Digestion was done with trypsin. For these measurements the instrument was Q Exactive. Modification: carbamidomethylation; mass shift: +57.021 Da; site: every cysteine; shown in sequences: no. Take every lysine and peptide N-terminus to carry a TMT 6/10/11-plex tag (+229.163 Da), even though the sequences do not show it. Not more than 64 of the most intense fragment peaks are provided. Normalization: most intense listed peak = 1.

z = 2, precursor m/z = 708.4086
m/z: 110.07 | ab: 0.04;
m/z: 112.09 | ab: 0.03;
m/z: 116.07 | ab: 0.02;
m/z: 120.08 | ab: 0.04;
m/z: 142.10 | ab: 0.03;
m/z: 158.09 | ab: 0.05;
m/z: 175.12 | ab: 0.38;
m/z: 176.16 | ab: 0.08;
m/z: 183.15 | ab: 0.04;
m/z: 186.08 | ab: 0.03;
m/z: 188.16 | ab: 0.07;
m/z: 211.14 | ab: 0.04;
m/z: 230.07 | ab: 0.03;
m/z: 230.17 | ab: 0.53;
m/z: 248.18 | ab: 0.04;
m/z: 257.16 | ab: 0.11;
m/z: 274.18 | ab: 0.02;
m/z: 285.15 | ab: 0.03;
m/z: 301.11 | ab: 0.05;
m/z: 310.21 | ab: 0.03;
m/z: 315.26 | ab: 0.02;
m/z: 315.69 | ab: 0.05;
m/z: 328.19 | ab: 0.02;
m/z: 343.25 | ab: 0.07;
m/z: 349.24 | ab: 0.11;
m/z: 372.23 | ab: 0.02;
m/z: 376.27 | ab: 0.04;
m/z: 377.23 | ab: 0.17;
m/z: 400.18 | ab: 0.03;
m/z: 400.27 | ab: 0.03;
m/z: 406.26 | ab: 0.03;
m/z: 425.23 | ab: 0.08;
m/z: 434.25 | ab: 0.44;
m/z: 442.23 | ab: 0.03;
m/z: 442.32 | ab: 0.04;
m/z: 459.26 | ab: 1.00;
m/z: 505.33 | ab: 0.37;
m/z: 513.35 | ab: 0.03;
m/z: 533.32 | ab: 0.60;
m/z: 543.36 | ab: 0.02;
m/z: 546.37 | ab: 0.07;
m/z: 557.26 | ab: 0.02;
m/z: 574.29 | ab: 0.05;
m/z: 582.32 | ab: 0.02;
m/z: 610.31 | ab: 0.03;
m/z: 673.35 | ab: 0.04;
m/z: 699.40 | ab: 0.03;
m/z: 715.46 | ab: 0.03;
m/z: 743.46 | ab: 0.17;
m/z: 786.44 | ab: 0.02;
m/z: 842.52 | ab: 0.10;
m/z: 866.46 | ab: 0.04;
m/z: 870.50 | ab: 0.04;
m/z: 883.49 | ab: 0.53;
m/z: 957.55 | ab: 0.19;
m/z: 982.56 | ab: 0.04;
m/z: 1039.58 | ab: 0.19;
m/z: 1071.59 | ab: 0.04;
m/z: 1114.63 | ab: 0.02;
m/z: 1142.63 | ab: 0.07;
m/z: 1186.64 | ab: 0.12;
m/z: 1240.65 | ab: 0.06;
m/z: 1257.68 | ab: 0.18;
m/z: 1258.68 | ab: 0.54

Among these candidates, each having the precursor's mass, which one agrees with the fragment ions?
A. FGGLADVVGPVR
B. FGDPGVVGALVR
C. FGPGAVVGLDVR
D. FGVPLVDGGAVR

D = FGVPLVDGGAVR. Number of matched b and y ions: 7 for A, 7 for B, 7 for C and 17 for D.

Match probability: 0.99
Peaks accounted for: 175.12 is y1 +R, 274.18 is y2 +V, 459.26 is y5 +GGA, 574.29 is y6 +D, 673.35 is y7 +V, 786.44 is y8 +L, 883.49 is y9 +P, 982.56 is y10 +V, 1039.58 is y11 +G, 377.23 is b1 +F, 434.25 is b2 +G, 533.32 is b3 +V, 743.46 is b5 +PL, 842.52 is b6 +V, 957.55 is b7 +D, 1071.59 is b9 +GG, 1142.63 is b10 +A, 158.09 is y1-17, 257.16 is y2-17, 328.19 is y3-17, 442.23 is y5-17, 557.26 is y6-17, 866.46 is y9-17, 349.24 is a1, 406.26 is a2, 505.33 is a3, 715.46 is a5, 1114.63 is a10, 699.40 is prec-18^2, 183.15 is internal-PL-28, 186.08 is internal-GGA, 211.14 is internal-PL, 230.07 is internal-DGG, 285.15 is internal-GGAV, 301.11 is internal-DGGA, 310.21 is internal-VPL, 425.23 is internal-PLVD, 112.09 is immonium R-17, 120.08 is immonium F, 230.17 is intact tag